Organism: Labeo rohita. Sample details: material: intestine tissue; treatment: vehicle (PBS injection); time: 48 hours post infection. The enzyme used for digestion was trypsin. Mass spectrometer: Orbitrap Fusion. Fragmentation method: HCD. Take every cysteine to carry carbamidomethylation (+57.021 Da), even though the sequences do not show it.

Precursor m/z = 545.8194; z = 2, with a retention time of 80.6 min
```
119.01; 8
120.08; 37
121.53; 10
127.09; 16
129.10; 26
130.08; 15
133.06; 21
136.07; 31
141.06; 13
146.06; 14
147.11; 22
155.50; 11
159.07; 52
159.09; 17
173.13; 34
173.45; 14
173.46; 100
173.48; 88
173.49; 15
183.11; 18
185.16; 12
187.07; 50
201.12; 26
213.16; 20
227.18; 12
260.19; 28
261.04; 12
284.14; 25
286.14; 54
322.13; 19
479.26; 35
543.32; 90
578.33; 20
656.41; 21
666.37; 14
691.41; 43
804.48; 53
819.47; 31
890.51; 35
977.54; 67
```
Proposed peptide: ISAYLPWIK
Conf.: secure
PTMs: none
Elemental formula: C55H83N11O12
Theoretical neutral mass: 1089.6223 Da
Matched intensity: 38%
Bond coverage: 7 of 8
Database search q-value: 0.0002
Observed mass: 1089.624 Da
Annotated peaks:
```
119.01; 8 unknown
120.08; 37 unknown
121.53; 10 unknown
127.09; 16 unknown
129.10; 26 y1-H2O
130.08; 15 y1-NH3
133.06; 21 unknown
136.07; 31 Imm-Y
141.06; 13 unknown
146.06; 14 unknown
147.11; 22 y1
155.50; 11 unknown
159.07; 52 unknown
159.09; 17 Imm-W
173.13; 34 a2
173.45; 14 unknown
173.46; 100 unknown
173.48; 88 unknown
173.49; 15 unknown
183.11; 18 b2-H2O
185.16; 12 unknown
187.07; 50 unknown
201.12; 26 b2
213.16; 20 unknown
227.18; 12 unknown
260.19; 28 y2
261.04; 12 unknown
284.14; 25 unknown
286.14; 54 unknown
322.13; 19 unknown
479.26; 35 unknown
543.32; 90 y4
578.33; 20 unknown
656.41; 21 y5
666.37; 14 unknown
691.41; 43 unknown
804.48; 53 unknown
819.47; 31 y6
890.51; 35 y7
977.54; 67 y8
```
Likely co-fragmented peptide: DAVLLVFANK, 2+, precursor 545.32. Ions: 187.07 b2, 286.14 b3, 479.26 y4, 578.33 y5, 691.41 y6